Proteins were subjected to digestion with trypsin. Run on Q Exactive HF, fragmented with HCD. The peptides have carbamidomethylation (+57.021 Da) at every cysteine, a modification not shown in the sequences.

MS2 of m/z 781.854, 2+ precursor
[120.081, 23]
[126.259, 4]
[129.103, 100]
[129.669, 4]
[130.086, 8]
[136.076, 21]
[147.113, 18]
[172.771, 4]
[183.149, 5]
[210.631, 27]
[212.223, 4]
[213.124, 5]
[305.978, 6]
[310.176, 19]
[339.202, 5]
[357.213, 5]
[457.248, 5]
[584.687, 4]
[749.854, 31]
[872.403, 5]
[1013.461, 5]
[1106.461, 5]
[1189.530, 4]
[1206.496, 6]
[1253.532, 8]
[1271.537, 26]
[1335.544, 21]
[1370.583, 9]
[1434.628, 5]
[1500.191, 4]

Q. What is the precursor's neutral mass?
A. 1561.693 Da, obtained as 2 × (m/z − 1.00728).

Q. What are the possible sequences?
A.
1. KVEEQEEM(ox)SFYK (secure)

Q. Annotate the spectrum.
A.
120.081  immonium F
129.103  y1-H2O
130.086  y1-NH3
136.076  immonium Y
147.113  y1
310.176  y2
339.202  b3-H2O
357.213  b3
457.248  y3
749.854  p-CH4SO(2+)
872.403  b7
1013.461  y8-CH4SO
1106.461  b9
1189.530  b10-CH4SO
1206.496  y9
1253.532  b10
1271.537  y10-CH4SO
1335.544  y10
1434.628  y11

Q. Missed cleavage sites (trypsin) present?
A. The chain stayed uncut after K1, which makes 1.

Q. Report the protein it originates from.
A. Iron-only hydrogenase,electron-transferring subunit HymB-like (CD630_34060, Q180Q4), residues 131 to 142.

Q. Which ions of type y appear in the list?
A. y1, y2, y3, y9, y10 and y11.